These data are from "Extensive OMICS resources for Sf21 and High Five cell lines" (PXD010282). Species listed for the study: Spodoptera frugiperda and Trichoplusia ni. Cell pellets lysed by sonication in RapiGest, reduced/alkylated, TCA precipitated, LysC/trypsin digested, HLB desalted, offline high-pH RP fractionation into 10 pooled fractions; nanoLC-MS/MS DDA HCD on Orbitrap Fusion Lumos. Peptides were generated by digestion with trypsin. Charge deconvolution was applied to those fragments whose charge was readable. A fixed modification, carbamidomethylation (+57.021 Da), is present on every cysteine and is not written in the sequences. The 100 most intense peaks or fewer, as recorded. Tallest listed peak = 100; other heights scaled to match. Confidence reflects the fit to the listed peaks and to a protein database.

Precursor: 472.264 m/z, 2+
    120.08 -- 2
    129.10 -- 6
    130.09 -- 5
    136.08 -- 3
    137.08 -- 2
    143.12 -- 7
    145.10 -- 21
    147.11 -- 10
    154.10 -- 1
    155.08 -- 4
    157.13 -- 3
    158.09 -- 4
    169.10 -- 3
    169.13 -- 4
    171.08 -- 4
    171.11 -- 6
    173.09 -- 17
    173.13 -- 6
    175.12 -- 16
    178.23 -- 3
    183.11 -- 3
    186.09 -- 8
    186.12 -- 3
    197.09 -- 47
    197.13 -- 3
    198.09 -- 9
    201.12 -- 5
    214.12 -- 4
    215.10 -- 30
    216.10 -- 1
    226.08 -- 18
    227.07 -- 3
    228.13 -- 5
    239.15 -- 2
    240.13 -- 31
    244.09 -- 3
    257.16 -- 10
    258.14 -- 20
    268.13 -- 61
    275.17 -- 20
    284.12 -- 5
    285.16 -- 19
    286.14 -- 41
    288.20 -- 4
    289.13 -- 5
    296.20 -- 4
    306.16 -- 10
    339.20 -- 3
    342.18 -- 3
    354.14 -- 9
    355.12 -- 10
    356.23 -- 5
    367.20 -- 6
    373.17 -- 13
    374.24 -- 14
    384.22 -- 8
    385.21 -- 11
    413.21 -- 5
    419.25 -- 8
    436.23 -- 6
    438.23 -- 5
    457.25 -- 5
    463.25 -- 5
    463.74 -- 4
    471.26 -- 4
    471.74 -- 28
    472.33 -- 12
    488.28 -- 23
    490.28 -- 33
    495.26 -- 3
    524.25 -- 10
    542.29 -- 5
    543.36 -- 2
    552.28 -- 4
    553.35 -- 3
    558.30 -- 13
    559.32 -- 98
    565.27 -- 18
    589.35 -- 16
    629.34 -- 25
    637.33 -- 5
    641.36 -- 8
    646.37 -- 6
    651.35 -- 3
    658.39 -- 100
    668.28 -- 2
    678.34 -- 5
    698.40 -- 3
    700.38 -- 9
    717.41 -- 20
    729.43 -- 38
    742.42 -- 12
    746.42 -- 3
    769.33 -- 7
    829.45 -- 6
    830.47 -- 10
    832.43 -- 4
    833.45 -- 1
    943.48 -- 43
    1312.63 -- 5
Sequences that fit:
  [Acetyl]-ATAVANVQK, 99%
Modified residues: acetylation on the N-terminus
Calculated monoisotopic mass: 942.5134 Da
Share of listed intensity explained: 56%
Bonds covered: 7 of 8
Protein match: Caltractin (LOC113508345, A0A7E5X1Q6)
Protein positions: 2-10
Species: Trichoplusia ni
Measured neutral mass: 942.513 Da
Peaks accounted for: 147.11 y1+; 275.17 y2+; 374.24 y3+; 488.28 y4+; 559.32 y5+; 658.39 y6+; 729.43 y7+; 215.10 b2+; 286.14 b3+; 385.21 b4+; 129.10 y1-H2O+; 130.09 y1-NH3+; 257.16 y2-H2O+; 356.23 y3-H2O+; 542.29 y5-NH3+; 641.36 y6-NH3+; 197.09 b2-H2O+; 268.13 b3-H2O+; 367.20 b4-H2O+; 438.23 b5-H2O+; 552.28 b6-H2O+; 651.35 b7-H2O+; 258.14 a3+; 143.12 int. AV-CO; 145.10 int. TA-CO; 155.08 int. TA-H2O; 158.09 int. AN-CO; 171.11 int. AV; 173.09 int. TA; 186.09 int. AN; 186.12 int. NV-CO; 214.12 int. NV; 228.13 int. VQ; 285.16 int. VAN; 342.18 int. NVQ; 384.22 int. VANV; 216.10 b2+ M+1